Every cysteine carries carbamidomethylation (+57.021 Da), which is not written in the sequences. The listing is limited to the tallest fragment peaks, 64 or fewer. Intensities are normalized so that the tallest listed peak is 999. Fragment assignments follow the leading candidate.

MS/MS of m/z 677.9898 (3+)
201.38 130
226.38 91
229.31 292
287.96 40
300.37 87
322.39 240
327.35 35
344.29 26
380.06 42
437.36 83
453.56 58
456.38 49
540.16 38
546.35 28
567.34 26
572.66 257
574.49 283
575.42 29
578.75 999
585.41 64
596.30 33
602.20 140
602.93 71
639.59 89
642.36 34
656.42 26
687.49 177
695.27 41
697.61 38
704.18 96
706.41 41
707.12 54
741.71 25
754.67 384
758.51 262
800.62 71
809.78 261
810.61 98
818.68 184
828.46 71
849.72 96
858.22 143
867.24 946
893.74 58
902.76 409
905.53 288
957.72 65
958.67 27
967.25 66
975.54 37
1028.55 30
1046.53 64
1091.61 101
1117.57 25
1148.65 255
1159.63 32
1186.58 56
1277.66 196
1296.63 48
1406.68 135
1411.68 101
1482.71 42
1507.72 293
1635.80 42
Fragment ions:
b2: 229.31
y4 2+: 287.96
b3: 300.37
y2: 322.39
y5 2+: 344.29
y3: 437.36
y7 2+: 453.56
y14-H2O 3+ or y14-NH3 3+: 572.66
y4: 574.49
y4 13C: 575.42
y14 3+: 578.75
y15 3+: 602.20
y10 2+: 639.59
y5: 687.49
y11 2+: 704.18
y12 2+: 754.67
y6: 758.51
y13 2+: 818.68
y14-H2O 2+: 858.22
y14 2+: 867.24
y15 2+: 902.76
y7: 905.53
y16 2+: 967.25
y8: 1091.61
y9: 1148.65
y10: 1277.66
y11: 1406.68
y12: 1507.72
y13: 1635.80
Likeliest peptide: VEAPQTEEGWFALHDFR (high)
Formula: C93H130N24O28
Monoisotopic mass: 2030.9486 Da
Precursor mass error: -0.5 ppm
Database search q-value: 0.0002
Observed mass: 2030.948 Da

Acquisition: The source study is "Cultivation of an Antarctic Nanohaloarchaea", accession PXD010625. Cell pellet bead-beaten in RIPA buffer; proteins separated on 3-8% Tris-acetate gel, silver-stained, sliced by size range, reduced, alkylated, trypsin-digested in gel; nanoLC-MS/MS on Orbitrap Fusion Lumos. Experimental condition: run type: fraction series; organism: Candidatus Nanohaloarchaeum antarcticus with Halorubrum lacusprofundi (enrichment co-culture); material: cells (whole cell protein extract); extract: SDS-PAGE gel slice, in-gel trypsin digest; fraction: gel slice 52-95 kDa. The digest was prepared with trypsin. Instrument of acquisition: Orbitrap Fusion Lumos. Fragments were measured at unit resolution, so match them within 0.5 m/z.